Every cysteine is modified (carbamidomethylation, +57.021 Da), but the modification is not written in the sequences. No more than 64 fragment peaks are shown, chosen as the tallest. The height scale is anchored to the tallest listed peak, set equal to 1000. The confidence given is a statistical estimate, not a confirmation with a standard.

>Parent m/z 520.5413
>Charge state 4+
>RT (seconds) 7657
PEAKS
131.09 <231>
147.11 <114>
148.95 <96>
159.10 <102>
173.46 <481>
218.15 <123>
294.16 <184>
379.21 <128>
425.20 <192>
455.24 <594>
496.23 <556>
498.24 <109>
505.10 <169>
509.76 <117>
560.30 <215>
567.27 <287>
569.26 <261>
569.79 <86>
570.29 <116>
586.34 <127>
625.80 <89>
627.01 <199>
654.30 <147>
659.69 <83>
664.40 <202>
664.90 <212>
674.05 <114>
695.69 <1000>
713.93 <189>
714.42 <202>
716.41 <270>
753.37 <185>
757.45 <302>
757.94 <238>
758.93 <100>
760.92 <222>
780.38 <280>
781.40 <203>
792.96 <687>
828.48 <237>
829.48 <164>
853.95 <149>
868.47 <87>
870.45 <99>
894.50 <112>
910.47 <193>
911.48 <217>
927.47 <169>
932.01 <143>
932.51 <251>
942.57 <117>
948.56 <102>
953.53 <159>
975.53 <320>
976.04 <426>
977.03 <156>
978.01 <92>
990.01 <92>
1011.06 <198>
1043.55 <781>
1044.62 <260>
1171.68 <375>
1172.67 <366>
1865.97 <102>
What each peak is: 147.11 [y1 +K] | 131.09 [z1 +K] | 294.16 [z2 +Y] | 425.20 [z3 +M] | 496.23 [z4 +A] | 567.27 [z5 +A] | 654.30 [z6 +S] | 753.37 [z7 +V] | 455.24 [z8(2+) +R] | 569.79 [z10(2+) +TQ] | 760.92 [z13(2+) +RLI] | 932.01 [z16(2+) +DLN] | 218.15 [c2 +SI] | 560.30 [c5 +DLN] | 716.41 [c6 +R] | 942.57 [c8 +LI] | 1171.68 [c10 +TQ] | 586.34 [c10(2+)] | 664.40 [c11(2+) +R] | 713.93 [c12(2+) +V] | 757.45 [c13(2+) +S] | 792.96 [c14(2+) +A] | 828.48 [c15(2+) +A] | 975.53 [c17(2+) +MY] | 570.29 [z10(2+) isotope] | 664.90 [c11(2+) isotope] | 714.42 [c12(2+) isotope] | 932.51 [z16(2+) isotope] | 976.04 [c17(2+) isotope]
What it could be: {"SIDLNRLITQRVSAAMYK": 0.99}
PTMs: none; Formula: C90H155N27O27S; Monoisotopic mass: 2078.1306 Da; Error: +2.6 ppm; Share of listed intensity explained: 50%; Protein: Cytoplasmic FMR1-interacting protein 1 (Cyfip1, Q7TMB8); Protein's organism: Mus musculus; Stretches of unproven order: S1-I2, D3-N5, T9-Q10

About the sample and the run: The sample comes from Mus musculus. Protease: trypsin. Spectra were recorded on LTQ Orbitrap Elite using ETD fragmentation.